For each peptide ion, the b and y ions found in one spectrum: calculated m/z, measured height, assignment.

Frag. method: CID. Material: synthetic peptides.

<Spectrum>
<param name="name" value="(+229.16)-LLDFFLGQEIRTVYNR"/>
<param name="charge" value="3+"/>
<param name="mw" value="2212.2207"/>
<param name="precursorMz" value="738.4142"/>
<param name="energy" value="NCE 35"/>
<productMz>289.162 343.254 452.225 456.338 461.267 525.788 551.294 571.365 589.817 618.328 652.341 674.870 718.434 748.404 781.451 821.939 831.974 865.502 879.452 881.509 921.526 935.994 963.040 978.586 1020.062 1035.608 1163.666 1292.709 1405.793</productMz>
<i>25 152 139 101 430 13 89 847 25 76 202 76 341 101 126 999 63 468 291 215 25 569 202 190 721 101 51 139 13</i>
<annotation>"y2" "b1" "y3" "b2" "y7^2" "y8^2" "y4" "b3" "y9^2" "y10^2" "y5" "y11^2" "b4" "y12^2" "b11^2" "y13^2" "b12^2" "b5" "y14^2" "b13^2" "y7" "y15^2" "b14^2" "b6" "b15^2" "b7" "b8" "b9" "b10"</annotation>
</Spectrum>

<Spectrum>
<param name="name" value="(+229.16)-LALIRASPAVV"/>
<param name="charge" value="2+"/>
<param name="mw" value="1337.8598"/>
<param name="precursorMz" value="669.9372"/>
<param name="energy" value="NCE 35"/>
<productMz>217.155 343.254 385.245 398.784 414.291 434.303 463.295 472.277 477.819 526.345 527.375 561.863 611.398 640.460 699.415 796.561 812.499 867.598 925.583 954.630 996.620 1122.720 1221.788</productMz>
<i>30 170 90 100 210 30 20 20 140 70 190 919 999 150 70 40 110 20 160 100 410 130 20</i>
<annotation>"y2" "b1" "y4" "b5^2" "b2" "b6^2" "y9^2" "y5" "b7^2" "b8^2" "b3" "b9^2" "b10^2" "b4" "y7" "b5" "y8" "b6" "y9" "b7" "y10" "b9" "b10"</annotation>
</Spectrum>

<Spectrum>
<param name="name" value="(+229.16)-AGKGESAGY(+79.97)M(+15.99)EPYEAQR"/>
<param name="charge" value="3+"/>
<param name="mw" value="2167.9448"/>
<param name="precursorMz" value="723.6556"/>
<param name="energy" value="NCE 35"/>
<productMz>301.207 303.178 333.664 358.229 374.215 380.214 382.190 415.732 444.243 486.324 503.257 520.229 543.345 565.758 639.275 641.744 666.321 670.255 672.388 703.797 705.773 749.289 752.323 759.420 763.373 813.811 830.457 833.855 842.321 887.478 892.416 898.376 906.369 933.895 934.880 997.924 1039.451 1130.508 1277.543 1282.481 1339.502 1406.586</productMz>
<i>20 60 10 10 200 10 30 60 40 110 150 70 70 100 220 80 160 250 300 739 200 120 70 150 999 20 280 130 30 60 260 200 10 140 20 200 190 60 10 50 80 30</i>
<annotation>"b1" "y2" "y5^2" "b2" "y3" "b6^2" "y6^2" "b7^2" "b8^2" "b3" "y4" "y8^2" "b4" "b9^2" "b10^2" "y9^2" "y5" "y10^2" "b5" "b11^2" "y11^2" "y12^2" "b12^2" "b6" "y6" "y13^2" "b7" "b13^2" "y14^2" "b8" "y7" "b14^2" "y15^2" "b15^2" "y16^2" "b16^2" "y8" "b9" "b10" "y9" "y10" "b11"</annotation>
</Spectrum>

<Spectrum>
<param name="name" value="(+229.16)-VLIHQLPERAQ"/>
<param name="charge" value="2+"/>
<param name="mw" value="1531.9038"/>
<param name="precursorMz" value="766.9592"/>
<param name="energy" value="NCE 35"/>
<productMz>329.239 357.201 374.215 410.766 442.323 467.308 489.759 503.257 546.301 555.407 580.355 600.310 602.844 658.406 692.466 693.925 713.394 820.524 841.453 933.608 978.512 1030.661 1091.596 1159.704 1204.680 1386.842</productMz>
<i>350 30 110 40 589 30 40 20 10 669 20 719 40 619 350 430 420 460 340 649 999 20 410 130 529 10</i>
<annotation>"b1" "y6^2" "y3" "b5^2" "b2" "b6^2" "y8^2" "y4" "y9^2" "b3" "b8^2" "y5" "y10^2" "b9^2" "b4" "b10^2" "y6" "b5" "y7" "b6" "y8" "b7" "y9" "b8" "y10" "b10"</annotation>
</Spectrum>